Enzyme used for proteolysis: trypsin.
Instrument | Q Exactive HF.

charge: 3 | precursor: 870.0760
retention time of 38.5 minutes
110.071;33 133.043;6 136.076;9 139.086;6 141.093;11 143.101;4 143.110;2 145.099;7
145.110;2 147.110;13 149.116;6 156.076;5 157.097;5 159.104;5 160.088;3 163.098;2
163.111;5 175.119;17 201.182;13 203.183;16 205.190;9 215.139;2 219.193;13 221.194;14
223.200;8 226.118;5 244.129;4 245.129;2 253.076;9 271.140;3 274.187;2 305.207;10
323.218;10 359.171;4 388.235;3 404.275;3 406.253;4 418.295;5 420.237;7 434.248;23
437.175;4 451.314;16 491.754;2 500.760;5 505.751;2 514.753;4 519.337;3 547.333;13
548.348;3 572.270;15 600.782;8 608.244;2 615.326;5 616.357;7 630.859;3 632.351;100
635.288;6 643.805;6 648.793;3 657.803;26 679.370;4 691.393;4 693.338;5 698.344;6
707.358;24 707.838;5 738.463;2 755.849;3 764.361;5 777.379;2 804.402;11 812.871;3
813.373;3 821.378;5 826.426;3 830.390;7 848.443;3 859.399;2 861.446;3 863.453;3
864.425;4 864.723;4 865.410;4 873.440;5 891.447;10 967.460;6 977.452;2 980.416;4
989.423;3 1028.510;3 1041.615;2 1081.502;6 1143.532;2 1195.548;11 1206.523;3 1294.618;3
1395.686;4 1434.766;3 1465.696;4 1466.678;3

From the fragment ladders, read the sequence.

The neutral mass calculated from the precursor m/z 870.0760 and charge 3+ is 2607.206 Da.

y ladder (C-terminus first), start = water + proton (19.018):
y1 175.119: +156.101 = R
y2 274.187: +99.068 = V
y3 388.235: +114.048 = N
y5 632.351: +244.116 = a gap that fits F + P, or L/I + M (order open)
y7 804.402: +172.051 = a gap that fits D + G (order open)
y8 967.460: +163.058 = Y
y9 1081.502: +114.042 = N
y10 1195.548: +114.046 = N
y11 1294.618: +99.070 = V
y13 1465.696: +171.078 = a gap that fits G + N (order open)
The whole peptide (MH+) lies 1142.52 above the last y ion, matching a gap (residues unknown)

With a proton (1.007) as the starting point, the b ladder from the N-terminus reads:
b1 434.248: +433.241 = E with the terminal +304.21
b2 547.333: +113.085 = L/I
b3 707.358: +160.025 = C(+57.02)
b5 891.447: +184.089 = a gap that fits P + S (order open)
b6 1028.510: +137.063 = H
b7 1143.532: +115.022 = D

Putting the steps together: (+304.21)-ELC(+57.02)[184.089]HD[171.078]VNNY[172.051][244.116]NVR. This is not a full sequence. Any L could be I.

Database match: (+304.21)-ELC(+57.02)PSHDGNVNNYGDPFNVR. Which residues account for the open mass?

184.089 = PS (calculated 184.085)
171.078 = GN (calculated 171.064)
172.051 = GD (calculated 172.048)
244.116 = PF (calculated 244.121)
Whole peptide: calculated 2607.208 Da, measured 2607.206.

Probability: 99%
Ions assigned: y1+ +R at 175.12, y2+ +V at 274.19, y3+ +N at 388.24, y5+ +PF at 632.35, y7+ +GD at 804.40, y8+ +Y at 967.46, y9+ +N at 1081.50, y10+ +N at 1195.55, y11+ +V at 1294.62, y13+ +GN at 1465.70, y15++ +HD at 859.40, b1+ +(+304.21)-E at 434.25, b2+ +L at 547.33, b3+ +C(+57.02) at 707.36, b5+ +PS at 891.45, b6+ +H at 1028.51, b6++ at 514.75, b7+ +D at 1143.53, b7++ at 572.27, b8++ +G at 600.78, b9++ +N at 657.80, b11++ +VN at 764.36, b12++ +N at 821.38, y5-NH3+ at 615.33, b5-H2O+ at 873.44, b6-H2O++ at 505.75, b9-H2O++ at 648.79, b10-H2O+ at 1395.69, b10-H2O++ at 698.34, b11-NH3++ at 755.85, b12-NH3++ at 812.87, b15-NH3++ at 980.42, a1+ at 406.25, a2+ at 519.34, a3+ at 679.37, a5+ at 863.45, PF internal at 245.13, GNV internal at 271.14, PFN internal at 359.17, PSHD internal at 437.18, PSHDGN internal at 608.24, Imm-H at 110.07, Imm-C(cam) at 133.04, Imm-Y at 136.08, b12-NH3++ isotope at 813.37